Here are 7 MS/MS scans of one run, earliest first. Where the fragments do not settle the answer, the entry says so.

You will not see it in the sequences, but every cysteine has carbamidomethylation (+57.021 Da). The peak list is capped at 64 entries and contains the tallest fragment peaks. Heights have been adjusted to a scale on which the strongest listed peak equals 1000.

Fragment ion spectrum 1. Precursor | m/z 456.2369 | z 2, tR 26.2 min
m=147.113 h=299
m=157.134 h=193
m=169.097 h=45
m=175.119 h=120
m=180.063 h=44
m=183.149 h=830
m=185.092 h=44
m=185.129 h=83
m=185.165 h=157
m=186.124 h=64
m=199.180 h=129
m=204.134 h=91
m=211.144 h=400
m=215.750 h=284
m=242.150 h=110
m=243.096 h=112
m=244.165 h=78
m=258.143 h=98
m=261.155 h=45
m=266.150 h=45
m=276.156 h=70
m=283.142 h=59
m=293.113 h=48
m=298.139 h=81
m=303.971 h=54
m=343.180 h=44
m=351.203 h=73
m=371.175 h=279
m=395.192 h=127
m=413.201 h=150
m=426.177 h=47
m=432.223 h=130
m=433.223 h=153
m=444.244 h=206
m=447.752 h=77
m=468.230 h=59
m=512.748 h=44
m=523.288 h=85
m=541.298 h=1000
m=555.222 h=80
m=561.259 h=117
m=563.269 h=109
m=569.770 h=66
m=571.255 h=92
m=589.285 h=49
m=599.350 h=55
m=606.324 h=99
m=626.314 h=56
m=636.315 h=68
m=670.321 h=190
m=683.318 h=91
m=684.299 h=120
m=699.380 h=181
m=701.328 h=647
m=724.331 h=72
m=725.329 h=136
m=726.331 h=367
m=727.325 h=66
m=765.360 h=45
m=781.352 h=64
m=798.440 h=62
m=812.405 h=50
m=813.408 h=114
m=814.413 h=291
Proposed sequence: LQVYM(+15.99)NK
Estimated confidence: 90%
Peak annotations:
m=147.113 h=299 y1
m=157.134 h=193 ?
m=169.097 h=45 ?
m=175.119 h=120 ?
m=180.063 h=44 ?
m=183.149 h=830 ?
m=185.092 h=44 ?
m=185.129 h=83 ?
m=185.165 h=157 ?
m=186.124 h=64 ?
m=199.180 h=129 ?
m=204.134 h=91 ?
m=211.144 h=400 ?
m=215.750 h=284 ?
m=242.150 h=110 b2
m=243.096 h=112 ?
m=244.165 h=78 ?
m=258.143 h=98 ?
m=261.155 h=45 y2
m=266.150 h=45 ?
m=276.156 h=70 ?
m=283.142 h=59 ?
m=293.113 h=48 ?
m=298.139 h=81 ?
m=303.971 h=54 ?
m=343.180 h=44 ?
m=351.203 h=73 ?
m=371.175 h=279 ?
m=395.192 h=127 ?
m=413.201 h=150 ?
m=426.177 h=47 ?
m=432.223 h=130 ?
m=433.223 h=153 ?
m=444.244 h=206 ?
m=447.752 h=77 ?
m=468.230 h=59 ?
m=512.748 h=44 ?
m=523.288 h=85 ?
m=541.298 h=1000 ?
m=555.222 h=80 ?
m=561.259 h=117 ?
m=563.269 h=109 ?
m=569.770 h=66 ?
m=571.255 h=92 y4
m=589.285 h=49 ?
m=599.350 h=55 ?
m=606.324 h=99 y5-CH4SO
m=626.314 h=56 ?
m=636.315 h=68 ?
m=670.321 h=190 y5
m=683.318 h=91 ?
m=684.299 h=120 ?
m=699.380 h=181 ?
m=701.328 h=647 ?
m=724.331 h=72 ?
m=725.329 h=136 ?
m=726.331 h=367 ?
m=727.325 h=66 ?
m=765.360 h=45 b6
m=781.352 h=64 y6-NH3
m=798.440 h=62 ?
m=812.405 h=50 ?
m=813.408 h=114 ?
m=814.413 h=291 ?

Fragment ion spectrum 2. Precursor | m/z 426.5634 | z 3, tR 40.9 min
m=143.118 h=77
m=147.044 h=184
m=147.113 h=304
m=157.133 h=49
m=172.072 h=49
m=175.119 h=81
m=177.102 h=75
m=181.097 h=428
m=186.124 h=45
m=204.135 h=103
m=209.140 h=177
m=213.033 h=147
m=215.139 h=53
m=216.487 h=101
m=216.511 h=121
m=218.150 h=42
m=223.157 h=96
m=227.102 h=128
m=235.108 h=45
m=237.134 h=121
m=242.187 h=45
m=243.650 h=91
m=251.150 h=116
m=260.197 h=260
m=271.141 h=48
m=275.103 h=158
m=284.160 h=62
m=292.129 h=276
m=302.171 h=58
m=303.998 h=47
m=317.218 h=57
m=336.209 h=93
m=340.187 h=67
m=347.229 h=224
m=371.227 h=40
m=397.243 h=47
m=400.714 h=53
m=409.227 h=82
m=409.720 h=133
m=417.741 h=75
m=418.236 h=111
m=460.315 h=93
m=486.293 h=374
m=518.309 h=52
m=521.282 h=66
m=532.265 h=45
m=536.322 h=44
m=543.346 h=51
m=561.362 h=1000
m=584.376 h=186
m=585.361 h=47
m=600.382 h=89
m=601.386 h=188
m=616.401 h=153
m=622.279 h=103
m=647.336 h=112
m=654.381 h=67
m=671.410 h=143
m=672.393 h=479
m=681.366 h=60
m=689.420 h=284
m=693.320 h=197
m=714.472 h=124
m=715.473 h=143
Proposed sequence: KADSYGAVPELK
Estimated confidence: 90%
Peak annotations:
m=143.118 h=77 ?
m=147.044 h=184 ?
m=147.113 h=304 y1
m=157.133 h=49 ?
m=172.072 h=49 ?
m=175.119 h=81 ?
m=177.102 h=75 ?
m=181.097 h=428 ?
m=186.124 h=45 ?
m=204.135 h=103 ?
m=209.140 h=177 ?
m=213.033 h=147 ?
m=215.139 h=53 ?
m=216.487 h=101 ?
m=216.511 h=121 ?
m=218.150 h=42 ?
m=223.157 h=96 ?
m=227.102 h=128 ?
m=235.108 h=45 ?
m=237.134 h=121 ?
m=242.187 h=45 y2-H2O
m=243.650 h=91 y4 2+
m=251.150 h=116 ?
m=260.197 h=260 y2
m=271.141 h=48 ?
m=275.103 h=158 ?
m=284.160 h=62 ?
m=292.129 h=276 ?
m=302.171 h=58 ?
m=303.998 h=47 ?
m=317.218 h=57 ?
m=336.209 h=93 ?
m=340.187 h=67 ?
m=347.229 h=224 ?
m=371.227 h=40 y3-H2O
m=397.243 h=47 ?
m=400.714 h=53 ?
m=409.227 h=82 ?
m=409.720 h=133 ?
m=417.741 h=75 ?
m=418.236 h=111 ?
m=460.315 h=93 ?
m=486.293 h=374 y4
m=518.309 h=52 ?
m=521.282 h=66 ?
m=532.265 h=45 ?
m=536.322 h=44 ?
m=543.346 h=51 ?
m=561.362 h=1000 ?
m=584.376 h=186 ?
m=585.361 h=47 y5
m=600.382 h=89 ?
m=601.386 h=188 ?
m=616.401 h=153 ?
m=622.279 h=103 b6
m=647.336 h=112 ?
m=654.381 h=67 ?
m=671.410 h=143 ?
m=672.393 h=479 ?
m=681.366 h=60 ?
m=689.420 h=284 ?
m=693.320 h=197 b7
m=714.472 h=124 ?
m=715.473 h=143 ?

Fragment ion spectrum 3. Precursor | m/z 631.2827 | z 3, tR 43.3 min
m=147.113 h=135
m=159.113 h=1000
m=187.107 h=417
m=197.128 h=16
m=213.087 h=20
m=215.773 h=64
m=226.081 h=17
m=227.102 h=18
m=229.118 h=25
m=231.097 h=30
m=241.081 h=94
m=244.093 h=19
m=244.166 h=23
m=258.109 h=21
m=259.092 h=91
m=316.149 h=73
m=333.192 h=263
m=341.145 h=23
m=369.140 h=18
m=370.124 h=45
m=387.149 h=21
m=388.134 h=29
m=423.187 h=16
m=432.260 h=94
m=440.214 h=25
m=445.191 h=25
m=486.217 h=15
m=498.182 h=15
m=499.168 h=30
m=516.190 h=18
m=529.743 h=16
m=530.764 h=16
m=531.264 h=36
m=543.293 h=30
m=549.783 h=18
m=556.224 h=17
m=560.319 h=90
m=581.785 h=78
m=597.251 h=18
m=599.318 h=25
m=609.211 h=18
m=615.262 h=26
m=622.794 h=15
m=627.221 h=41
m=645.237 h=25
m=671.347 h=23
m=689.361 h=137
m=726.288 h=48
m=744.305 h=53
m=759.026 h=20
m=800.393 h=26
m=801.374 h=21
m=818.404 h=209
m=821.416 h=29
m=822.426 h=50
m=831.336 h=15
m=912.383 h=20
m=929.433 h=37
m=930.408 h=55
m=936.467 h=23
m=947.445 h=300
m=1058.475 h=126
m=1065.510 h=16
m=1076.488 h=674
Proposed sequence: ENLTEISSESMTGHDNK
Estimated confidence: 60%
Peak annotations:
m=147.113 h=135 y1
m=159.113 h=1000 ?
m=187.107 h=417 ?
m=197.128 h=16 ?
m=213.087 h=20 ?
m=215.773 h=64 ?
m=226.081 h=17 b2-H2O
m=227.102 h=18 ?
m=229.118 h=25 ?
m=231.097 h=30 ?
m=241.081 h=94 ?
m=244.093 h=19 b2
m=244.166 h=23 ?
m=258.109 h=21 ?
m=259.092 h=91 ?
m=316.149 h=73 ?
m=333.192 h=263 ?
m=341.145 h=23 ?
m=369.140 h=18 ?
m=370.124 h=45 ?
m=387.149 h=21 ?
m=388.134 h=29 ?
m=423.187 h=16 ?
m=432.260 h=94 ?
m=440.214 h=25 b4-H2O
m=445.191 h=25 y8 2+
m=486.217 h=15 ?
m=498.182 h=15 ?
m=499.168 h=30 ?
m=516.190 h=18 ?
m=529.743 h=16 ?
m=530.764 h=16 ?
m=531.264 h=36 ?
m=543.293 h=30 ?
m=549.783 h=18 ?
m=556.224 h=17 ?
m=560.319 h=90 ?
m=581.785 h=78 ?
m=597.251 h=18 ?
m=599.318 h=25 ?
m=609.211 h=18 ?
m=615.262 h=26 ?
m=622.794 h=15 ?
m=627.221 h=41 ?
m=645.237 h=25 ?
m=671.347 h=23 ?
m=689.361 h=137 ?
m=726.288 h=48 ?
m=744.305 h=53 ?
m=759.026 h=20 ?
m=800.393 h=26 ?
m=801.374 h=21 ?
m=818.404 h=209 ?
m=821.416 h=29 ?
m=822.426 h=50 ?
m=831.336 h=15 ?
m=912.383 h=20 ?
m=929.433 h=37 ?
m=930.408 h=55 ?
m=936.467 h=23 ?
m=947.445 h=300 ?
m=1058.475 h=126 ?
m=1065.510 h=16 ?
m=1076.488 h=674 ?
Probably co-isolated: SVEEEEQVWK (2+, m/z 631.80): 187.107 b2, 316.149 b3, 333.192 y2, 432.260 y3, 560.319 y4, 689.361 y5, 818.404 y6, 831.336 b7, 930.408 b8, 947.445 y7, 1076.488 y8

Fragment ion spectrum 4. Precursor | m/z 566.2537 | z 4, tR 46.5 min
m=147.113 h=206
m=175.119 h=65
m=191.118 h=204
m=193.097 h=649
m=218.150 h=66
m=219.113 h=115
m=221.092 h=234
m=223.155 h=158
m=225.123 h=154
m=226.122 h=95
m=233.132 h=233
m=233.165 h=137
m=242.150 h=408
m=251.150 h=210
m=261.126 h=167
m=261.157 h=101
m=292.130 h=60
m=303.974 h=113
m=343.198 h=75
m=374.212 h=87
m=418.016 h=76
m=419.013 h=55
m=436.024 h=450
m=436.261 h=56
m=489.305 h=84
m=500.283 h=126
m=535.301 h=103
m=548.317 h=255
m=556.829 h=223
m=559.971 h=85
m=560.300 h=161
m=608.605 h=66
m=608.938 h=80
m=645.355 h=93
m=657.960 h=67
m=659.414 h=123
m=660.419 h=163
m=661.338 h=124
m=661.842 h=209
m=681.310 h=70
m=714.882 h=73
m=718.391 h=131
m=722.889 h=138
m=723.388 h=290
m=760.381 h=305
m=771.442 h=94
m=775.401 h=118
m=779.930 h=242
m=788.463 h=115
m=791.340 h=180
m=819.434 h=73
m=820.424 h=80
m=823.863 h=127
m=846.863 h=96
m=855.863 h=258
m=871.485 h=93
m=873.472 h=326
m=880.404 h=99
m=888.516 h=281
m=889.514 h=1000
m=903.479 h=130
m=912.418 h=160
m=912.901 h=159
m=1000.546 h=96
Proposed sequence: GYAFIEYEHERDM(+15.99)HSAYK
Estimated confidence: 90%
Peak annotations:
m=147.113 h=206 y1
m=175.119 h=65 ?
m=191.118 h=204 ?
m=193.097 h=649 a2
m=218.150 h=66 ?
m=219.113 h=115 ?
m=221.092 h=234 b2
m=223.155 h=158 ?
m=225.123 h=154 ?
m=226.122 h=95 ?
m=233.132 h=233 ?
m=233.165 h=137 ?
m=242.150 h=408 ?
m=251.150 h=210 ?
m=261.126 h=167 ?
m=261.157 h=101 ?
m=292.130 h=60 b3
m=303.974 h=113 ?
m=343.198 h=75 ?
m=374.212 h=87 ?
m=418.016 h=76 ?
m=419.013 h=55 ?
m=436.024 h=450 ?
m=436.261 h=56 ?
m=489.305 h=84 ?
m=500.283 h=126 ?
m=535.301 h=103 ?
m=548.317 h=255 ?
m=556.829 h=223 ?
m=559.971 h=85 ?
m=560.300 h=161 ?
m=608.605 h=66 y14 3+
m=608.938 h=80 y14 3+ isotope
m=645.355 h=93 ?
m=657.960 h=67 ?
m=659.414 h=123 ?
m=660.419 h=163 ?
m=661.338 h=124 ?
m=661.842 h=209 ?
m=681.310 h=70 y16 3+
m=714.882 h=73 ?
m=718.391 h=131 ?
m=722.889 h=138 ?
m=723.388 h=290 ?
m=760.381 h=305 ?
m=771.442 h=94 ?
m=775.401 h=118 ?
m=779.930 h=242 ?
m=788.463 h=115 ?
m=791.340 h=180 y12 2+
m=819.434 h=73 ?
m=820.424 h=80 ?
m=823.863 h=127 y13-CH4SO 2+
m=846.863 h=96 y13-H2O 2+
m=855.863 h=258 y13 2+
m=871.485 h=93 ?
m=873.472 h=326 ?
m=880.404 h=99 ?
m=888.516 h=281 ?
m=889.514 h=1000 ?
m=903.479 h=130 ?
m=912.418 h=160 ?
m=912.901 h=159 ?
m=1000.546 h=96 ?

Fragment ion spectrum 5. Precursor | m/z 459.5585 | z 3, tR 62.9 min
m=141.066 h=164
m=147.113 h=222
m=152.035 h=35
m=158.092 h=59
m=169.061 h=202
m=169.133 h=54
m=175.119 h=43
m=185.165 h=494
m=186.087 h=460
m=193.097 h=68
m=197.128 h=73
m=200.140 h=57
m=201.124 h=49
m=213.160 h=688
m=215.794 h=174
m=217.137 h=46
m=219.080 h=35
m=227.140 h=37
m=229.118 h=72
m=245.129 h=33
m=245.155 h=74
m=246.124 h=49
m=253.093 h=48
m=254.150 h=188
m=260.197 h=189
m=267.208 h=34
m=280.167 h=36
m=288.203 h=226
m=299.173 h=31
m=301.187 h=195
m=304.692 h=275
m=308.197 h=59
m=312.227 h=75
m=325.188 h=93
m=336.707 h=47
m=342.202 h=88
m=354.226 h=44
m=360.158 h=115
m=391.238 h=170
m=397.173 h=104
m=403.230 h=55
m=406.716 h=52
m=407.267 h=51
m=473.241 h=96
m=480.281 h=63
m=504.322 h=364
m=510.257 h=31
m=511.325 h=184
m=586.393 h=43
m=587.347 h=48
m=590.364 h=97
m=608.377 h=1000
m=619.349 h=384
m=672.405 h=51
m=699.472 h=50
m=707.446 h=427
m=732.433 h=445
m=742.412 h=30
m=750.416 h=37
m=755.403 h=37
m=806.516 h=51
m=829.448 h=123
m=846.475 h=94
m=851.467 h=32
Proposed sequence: SWDHTYALDIR
Estimated confidence: 90%
Peak annotations:
m=141.066 h=164 ?
m=147.113 h=222 ?
m=152.035 h=35 ?
m=158.092 h=59 y1-NH3
m=169.061 h=202 ?
m=169.133 h=54 ?
m=175.119 h=43 y1
m=185.165 h=494 ?
m=186.087 h=460 ?
m=193.097 h=68 ?
m=197.128 h=73 ?
m=200.140 h=57 ?
m=201.124 h=49 ?
m=213.160 h=688 ?
m=215.794 h=174 ?
m=217.137 h=46 ?
m=219.080 h=35 ?
m=227.140 h=37 ?
m=229.118 h=72 ?
m=245.129 h=33 ?
m=245.155 h=74 ?
m=246.124 h=49 a2
m=253.093 h=48 ?
m=254.150 h=188 ?
m=260.197 h=189 ?
m=267.208 h=34 ?
m=280.167 h=36 ?
m=288.203 h=226 y2
m=299.173 h=31 ?
m=301.187 h=195 ?
m=304.692 h=275 ?
m=308.197 h=59 ?
m=312.227 h=75 ?
m=325.188 h=93 ?
m=336.707 h=47 ?
m=342.202 h=88 ?
m=354.226 h=44 ?
m=360.158 h=115 ?
m=391.238 h=170 ?
m=397.173 h=104 ?
m=403.230 h=55 y3
m=406.716 h=52 ?
m=407.267 h=51 ?
m=473.241 h=96 ?
m=480.281 h=63 ?
m=504.322 h=364 ?
m=510.257 h=31 ?
m=511.325 h=184 ?
m=586.393 h=43 ?
m=587.347 h=48 y5
m=590.364 h=97 ?
m=608.377 h=1000 ?
m=619.349 h=384 ?
m=672.405 h=51 ?
m=699.472 h=50 ?
m=707.446 h=427 ?
m=732.433 h=445 ?
m=742.412 h=30 ?
m=750.416 h=37 y6
m=755.403 h=37 ?
m=806.516 h=51 ?
m=829.448 h=123 ?
m=846.475 h=94 ?
m=851.467 h=32 y7
Probably co-isolated: ANLDIMIK (2+, m/z 459.26): 147.113 y1, 186.087 b2, 260.197 y2, 299.173 b3, 391.238 y3, 504.322 y4, 619.349 y5, 732.433 y6, 846.475 y7

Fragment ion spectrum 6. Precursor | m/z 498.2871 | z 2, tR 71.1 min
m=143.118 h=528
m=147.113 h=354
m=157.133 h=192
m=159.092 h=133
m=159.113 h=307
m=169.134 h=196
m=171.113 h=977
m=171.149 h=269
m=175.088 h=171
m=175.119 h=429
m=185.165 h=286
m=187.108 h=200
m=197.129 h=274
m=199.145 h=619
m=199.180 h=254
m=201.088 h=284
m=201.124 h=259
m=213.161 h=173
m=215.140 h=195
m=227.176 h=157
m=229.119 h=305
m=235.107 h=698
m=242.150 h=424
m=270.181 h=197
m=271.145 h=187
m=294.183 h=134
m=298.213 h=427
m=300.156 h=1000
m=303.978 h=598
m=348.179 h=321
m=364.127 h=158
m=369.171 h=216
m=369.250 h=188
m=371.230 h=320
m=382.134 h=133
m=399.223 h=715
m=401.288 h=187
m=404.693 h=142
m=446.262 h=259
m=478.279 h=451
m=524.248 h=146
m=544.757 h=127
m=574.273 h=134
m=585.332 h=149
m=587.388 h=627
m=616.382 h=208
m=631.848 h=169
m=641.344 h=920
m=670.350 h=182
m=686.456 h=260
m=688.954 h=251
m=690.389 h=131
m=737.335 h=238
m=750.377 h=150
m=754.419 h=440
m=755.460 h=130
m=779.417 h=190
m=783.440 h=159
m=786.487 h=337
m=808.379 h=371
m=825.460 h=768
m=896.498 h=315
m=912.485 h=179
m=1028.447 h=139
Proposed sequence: VAALYGFVR
Estimated confidence: 99%
Peak annotations:
m=143.118 h=528 a2
m=147.113 h=354 ?
m=157.133 h=192 ?
m=159.092 h=133 ?
m=159.113 h=307 ?
m=169.134 h=196 ?
m=171.113 h=977 b2
m=171.149 h=269 ?
m=175.088 h=171 ?
m=175.119 h=429 y1
m=185.165 h=286 ?
m=187.108 h=200 ?
m=197.129 h=274 ?
m=199.145 h=619 ?
m=199.180 h=254 ?
m=201.088 h=284 ?
m=201.124 h=259 ?
m=213.161 h=173 ?
m=215.140 h=195 ?
m=227.176 h=157 ?
m=229.119 h=305 ?
m=235.107 h=698 ?
m=242.150 h=424 b3
m=270.181 h=197 ?
m=271.145 h=187 ?
m=294.183 h=134 ?
m=298.213 h=427 ?
m=300.156 h=1000 ?
m=303.978 h=598 ?
m=348.179 h=321 ?
m=364.127 h=158 ?
m=369.171 h=216 ?
m=369.250 h=188 ?
m=371.230 h=320 ?
m=382.134 h=133 ?
m=399.223 h=715 ?
m=401.288 h=187 ?
m=404.693 h=142 ?
m=446.262 h=259 ?
m=478.279 h=451 y4
m=524.248 h=146 ?
m=544.757 h=127 ?
m=574.273 h=134 ?
m=585.332 h=149 ?
m=587.388 h=627 ?
m=616.382 h=208 ?
m=631.848 h=169 ?
m=641.344 h=920 y5
m=670.350 h=182 ?
m=686.456 h=260 ?
m=688.954 h=251 ?
m=690.389 h=131 ?
m=737.335 h=238 ?
m=750.377 h=150 ?
m=754.419 h=440 y6
m=755.460 h=130 ?
m=779.417 h=190 ?
m=783.440 h=159 ?
m=786.487 h=337 ?
m=808.379 h=371 ?
m=825.460 h=768 y7
m=896.498 h=315 y8
m=912.485 h=179 ?
m=1028.447 h=139 ?

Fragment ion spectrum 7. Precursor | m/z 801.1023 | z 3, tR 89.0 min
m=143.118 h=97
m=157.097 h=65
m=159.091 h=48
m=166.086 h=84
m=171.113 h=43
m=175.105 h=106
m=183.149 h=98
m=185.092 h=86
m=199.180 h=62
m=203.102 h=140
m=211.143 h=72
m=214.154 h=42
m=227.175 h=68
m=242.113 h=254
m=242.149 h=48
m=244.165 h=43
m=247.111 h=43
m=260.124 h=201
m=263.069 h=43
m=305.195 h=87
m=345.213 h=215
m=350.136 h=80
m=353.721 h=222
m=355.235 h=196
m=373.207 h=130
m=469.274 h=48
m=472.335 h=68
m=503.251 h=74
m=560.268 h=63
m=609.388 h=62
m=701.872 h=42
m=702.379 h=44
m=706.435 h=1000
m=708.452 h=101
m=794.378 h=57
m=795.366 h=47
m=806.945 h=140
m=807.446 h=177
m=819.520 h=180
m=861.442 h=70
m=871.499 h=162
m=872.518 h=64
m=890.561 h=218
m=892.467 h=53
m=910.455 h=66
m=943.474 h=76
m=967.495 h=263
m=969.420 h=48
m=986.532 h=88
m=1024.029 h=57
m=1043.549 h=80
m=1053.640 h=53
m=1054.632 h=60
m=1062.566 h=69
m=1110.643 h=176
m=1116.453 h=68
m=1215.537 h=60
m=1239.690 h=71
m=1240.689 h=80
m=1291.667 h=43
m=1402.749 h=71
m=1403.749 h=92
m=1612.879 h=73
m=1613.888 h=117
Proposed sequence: LLQLPSMTVENIAVSAHQPQPK
Estimated confidence: 90%
Peak annotations:
m=143.118 h=97 ?
m=157.097 h=65 ?
m=159.091 h=48 ?
m=166.086 h=84 ?
m=171.113 h=43 ?
m=175.105 h=106 ?
m=183.149 h=98 ?
m=185.092 h=86 ?
m=199.180 h=62 a2
m=203.102 h=140 ?
m=211.143 h=72 ?
m=214.154 h=42 ?
m=227.175 h=68 b2
m=242.113 h=254 ?
m=242.149 h=48 ?
m=244.165 h=43 y2
m=247.111 h=43 ?
m=260.124 h=201 ?
m=263.069 h=43 ?
m=305.195 h=87 ?
m=345.213 h=215 ?
m=350.136 h=80 ?
m=353.721 h=222 ?
m=355.235 h=196 b3
m=373.207 h=130 ?
m=469.274 h=48 y4
m=472.335 h=68 ?
m=503.251 h=74 ?
m=560.268 h=63 ?
m=609.388 h=62 ?
m=701.872 h=42 ?
m=702.379 h=44 ?
m=706.435 h=1000 ?
m=708.452 h=101 ?
m=794.378 h=57 ?
m=795.366 h=47 ?
m=806.945 h=140 ?
m=807.446 h=177 ?
m=819.520 h=180 ?
m=861.442 h=70 ?
m=871.499 h=162 ?
m=872.518 h=64 ?
m=890.561 h=218 ?
m=892.467 h=53 y8
m=910.455 h=66 y17-NH3 2+
m=943.474 h=76 ?
m=967.495 h=263 y18 2+
m=969.420 h=48 ?
m=986.532 h=88 ?
m=1024.029 h=57 y19 2+
m=1043.549 h=80 ?
m=1053.640 h=53 ?
m=1054.632 h=60 ?
m=1062.566 h=69 y10
m=1110.643 h=176 ?
m=1116.453 h=68 ?
m=1215.537 h=60 ?
m=1239.690 h=71 ?
m=1240.689 h=80 ?
m=1291.667 h=43 ?
m=1402.749 h=71 ?
m=1403.749 h=92 ?
m=1612.879 h=73 ?
m=1613.888 h=117 ?
Probably co-isolated: TTGIVM(+15.99)DSGDGVTHTVPIYEGYALPHAILR (4+, m/z 800.66): 203.102 b2, 260.124 b3, 373.207 b4, 706.435 y6, 819.520 y7, 890.561 y8, 1110.643 y10, 1239.690 y11, 1402.749 y12, 1612.879 y14

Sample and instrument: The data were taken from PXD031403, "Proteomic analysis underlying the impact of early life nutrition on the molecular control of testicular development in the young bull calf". Sample organism: Bos taurus. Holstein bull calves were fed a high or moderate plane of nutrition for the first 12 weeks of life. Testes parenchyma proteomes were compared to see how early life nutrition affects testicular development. Experimental condition: material: testes parenchyma. Proteolytic enzyme: trypsin. The fragmentation method was HCD, and the measurements were made on Q Exactive.